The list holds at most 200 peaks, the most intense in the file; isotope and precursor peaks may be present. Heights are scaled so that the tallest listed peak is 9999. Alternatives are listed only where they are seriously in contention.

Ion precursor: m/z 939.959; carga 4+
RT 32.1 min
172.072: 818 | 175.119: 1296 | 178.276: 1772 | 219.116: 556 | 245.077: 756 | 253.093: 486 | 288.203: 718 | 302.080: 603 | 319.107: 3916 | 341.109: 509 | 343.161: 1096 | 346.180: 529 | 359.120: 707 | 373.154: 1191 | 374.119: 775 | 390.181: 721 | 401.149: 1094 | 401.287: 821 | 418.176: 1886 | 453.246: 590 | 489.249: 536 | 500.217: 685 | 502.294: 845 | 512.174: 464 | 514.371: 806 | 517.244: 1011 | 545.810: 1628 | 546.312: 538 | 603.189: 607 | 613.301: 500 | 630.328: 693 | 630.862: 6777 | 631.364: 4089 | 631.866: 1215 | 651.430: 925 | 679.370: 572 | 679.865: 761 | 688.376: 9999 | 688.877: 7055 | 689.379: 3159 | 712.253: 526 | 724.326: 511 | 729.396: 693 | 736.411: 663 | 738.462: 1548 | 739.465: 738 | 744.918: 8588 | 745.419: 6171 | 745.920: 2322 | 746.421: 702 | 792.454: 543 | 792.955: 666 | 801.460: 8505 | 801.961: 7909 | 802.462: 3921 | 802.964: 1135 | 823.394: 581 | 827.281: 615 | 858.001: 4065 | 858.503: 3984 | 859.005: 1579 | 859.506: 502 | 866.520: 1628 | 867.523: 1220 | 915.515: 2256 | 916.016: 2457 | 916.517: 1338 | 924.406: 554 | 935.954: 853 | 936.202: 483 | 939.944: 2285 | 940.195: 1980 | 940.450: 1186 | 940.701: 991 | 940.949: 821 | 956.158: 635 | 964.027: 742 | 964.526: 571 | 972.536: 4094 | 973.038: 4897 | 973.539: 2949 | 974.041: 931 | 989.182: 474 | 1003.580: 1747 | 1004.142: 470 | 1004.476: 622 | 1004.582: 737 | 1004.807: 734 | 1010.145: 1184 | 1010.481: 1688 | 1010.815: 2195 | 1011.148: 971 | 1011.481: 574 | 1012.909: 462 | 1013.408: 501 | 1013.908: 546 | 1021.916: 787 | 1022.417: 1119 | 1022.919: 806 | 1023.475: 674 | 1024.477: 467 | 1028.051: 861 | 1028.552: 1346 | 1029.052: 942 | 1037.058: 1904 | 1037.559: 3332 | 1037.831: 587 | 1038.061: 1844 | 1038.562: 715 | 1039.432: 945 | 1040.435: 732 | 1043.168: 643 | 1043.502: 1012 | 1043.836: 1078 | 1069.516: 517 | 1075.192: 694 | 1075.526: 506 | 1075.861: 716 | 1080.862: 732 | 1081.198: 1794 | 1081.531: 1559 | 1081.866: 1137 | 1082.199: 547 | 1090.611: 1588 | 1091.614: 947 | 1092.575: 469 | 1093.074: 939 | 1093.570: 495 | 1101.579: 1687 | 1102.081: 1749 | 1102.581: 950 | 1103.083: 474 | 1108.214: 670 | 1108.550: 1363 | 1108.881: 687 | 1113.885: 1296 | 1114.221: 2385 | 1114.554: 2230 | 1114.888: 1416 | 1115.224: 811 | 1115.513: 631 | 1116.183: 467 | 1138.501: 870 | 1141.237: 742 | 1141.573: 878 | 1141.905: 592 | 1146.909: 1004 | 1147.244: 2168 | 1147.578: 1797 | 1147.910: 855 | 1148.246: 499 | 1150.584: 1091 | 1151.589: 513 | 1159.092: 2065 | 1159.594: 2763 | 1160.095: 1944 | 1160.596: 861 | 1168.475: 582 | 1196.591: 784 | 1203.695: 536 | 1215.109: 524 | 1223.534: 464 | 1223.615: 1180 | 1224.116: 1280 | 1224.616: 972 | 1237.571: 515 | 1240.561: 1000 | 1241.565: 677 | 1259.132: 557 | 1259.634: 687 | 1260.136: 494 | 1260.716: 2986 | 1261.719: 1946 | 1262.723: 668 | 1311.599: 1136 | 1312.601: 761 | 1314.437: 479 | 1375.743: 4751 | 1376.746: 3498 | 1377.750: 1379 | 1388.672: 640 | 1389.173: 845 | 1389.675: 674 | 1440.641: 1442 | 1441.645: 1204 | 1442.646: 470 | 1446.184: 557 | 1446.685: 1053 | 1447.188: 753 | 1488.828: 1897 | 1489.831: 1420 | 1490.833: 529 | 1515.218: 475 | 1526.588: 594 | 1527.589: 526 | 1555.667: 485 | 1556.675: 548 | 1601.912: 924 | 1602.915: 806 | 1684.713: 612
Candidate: GNM(+15.99)VVLVHDSGDAEDEENDILLN(+0.98)GLSHQSHLILR
Est. probability: 99%
Close rivals: none
PTMs: oxidation on M3 and deamidation on N23
Theoretical neutral mass: 3755.8061 Da
Explained intensity: 86%
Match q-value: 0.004
Neutral mass: 3755.807 Da
Stretches of unproven order: G1-N2, S10-D12
Annotated peaks: 172.072 b2, 175.119 y1, 245.077 ED internal, 253.093 HD internal, 288.203 y2, 302.080 b3-NH3, 319.107 b3, 341.109 END-H2O internal, 343.161 NDI internal, 346.180 M(+15.99)VV internal, 359.120 END internal, 374.119 EDE internal, 390.181 a4, 401.149 b4-NH3, 401.287 y3, 418.176 b4, 453.246 b5-CH4SO, 489.249 a5, 500.217 b5-NH3, 502.294 y8^2, 514.371 y4, 517.244 b5, 545.810 y9^2, 546.312 y9^2 isotope, 613.301 b6-NH3, 630.328 b6, 630.862 y11^2, 631.364 y11^2 isotope, 631.866 y11^2 2nd isotope, 651.430 y5, 679.370 y12-H2O^2, 679.865 y12-NH3^2, 688.376 y12^2, 688.877 y12^2 isotope, 689.379 y12^2 2nd isotope, 729.396 b7, 736.411 y13-NH3^2, 738.462 y6, 739.465 y6 isotope, 744.918 y13^2, 745.419 y13^2 isotope, 745.920 y13^2 2nd isotope, 746.421 y13^2 3rd isotope, 792.454 y14-H2O^2, 792.955 y14-H2O^2 isotope, 801.460 y14^2, 801.961 y14^2 isotope, 802.462 b8-CH4SO, 858.001 y15^2, 858.503 y15^2 isotope, 859.005 y15^2 2nd isotope, 859.506 y15^2 3rd isotope, 866.520 y7, 867.523 y7 isotope, 915.515 y16^2, 916.016 y16^2 isotope, 916.517 y16^2 2nd isotope, 964.027 y17-NH3^2, 964.526 y17-NH3^2 isotope, 972.536 y17^2, 973.038 y17^2 isotope, 973.539 y17^2 2nd isotope, 974.041 y17^2 3rd isotope, 1003.580 y8, 1004.582 y8 isotope, 1010.145 y27^3, 1010.481 y27^3 isotope, 1010.815 y27^3 2nd isotope, 1011.148 y27^3 3rd isotope, 1012.909 b19-H2O^2, 1013.408 b19-H2O^2 isotope, 1013.908 b19-H2O^2 2nd isotope, 1021.916 b19^2, 1022.417 b19^2 isotope, 1022.919 b19^2 2nd isotope, 1028.051 y18-H2O^2, 1028.552 y18-NH3^2, 1029.052 y18-NH3^2 isotope, 1037.058 y18^2, 1037.559 y18^2 isotope, 1038.061 y18^2 2nd isotope, 1038.562 y18^2 3rd isotope, 1043.168 y28^3, 1043.502 y28^3 isotope, 1043.836 y28^3 2nd isotope, 1080.862 y29^3, 1081.198 y29^3 isotope, 1081.531 y29^3 2nd isotope, 1081.866 y29^3 3rd isotope, 1090.611 y9, 1091.614 y9 isotope, 1092.575 y19-H2O^2, 1093.074 y19-NH3^2, 1093.570 y19-NH3^2 isotope, 1101.579 y19^2, 1102.081 y19^2 isotope, 1102.581 y19^2 2nd isotope, 1103.083 y19^2 3rd isotope, 1113.885 y30^3, 1114.221 y30^3 isotope, 1114.554 y30^3 2nd isotope, 1114.888 y30^3 3rd isotope, 1146.909 y31^3, 1147.244 y31^3 isotope, 1147.578 y31^3 2nd isotope, 1147.910 y31^3 3rd isotope, 1150.584 y20-NH3^2, 1159.092 y20^2, 1159.594 y20^2 isotope, 1160.095 y20^2 2nd isotope, 1160.596 y20^2 3rd isotope, 1203.695 y10, 1215.109 y21-NH3^2, 1223.534 b12-NH3, 1223.615 y21^2, 1224.116 y21^2 isotope, 1224.616 y21^2 2nd isotope, 1240.561 b12, 1241.565 b12 isotope, 1259.132 y22^2, 1259.634 y22^2 isotope, 1260.136 y22^2 2nd isotope, 1260.716 y11, 1261.719 y11 isotope, 1262.723 y11 2nd isotope, 1311.599 b13, 1312.601 b13 isotope, 1375.743 y12, 1376.746 y12 isotope, 1377.750 y12 2nd isotope, 1388.672 y25^2, 1389.173 y25^2 isotope, 1389.675 y25^2 2nd isotope, 1440.641 b14, 1441.645 b14 isotope, 1442.646 b14 2nd isotope, 1446.184 y26^2, 1446.685 y26^2 isotope, 1447.188 y26^2 2nd isotope, 1488.828 y13, 1489.831 y13 isotope, 1490.833 y13 2nd isotope, 1555.667 b15, 1556.675 b15 isotope, 1601.912 y14, 1602.915 y14 isotope, 1684.713 b16

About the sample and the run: Peptides were produced with trypsin as the protease. Instrument | Orbitrap Fusion Lumos.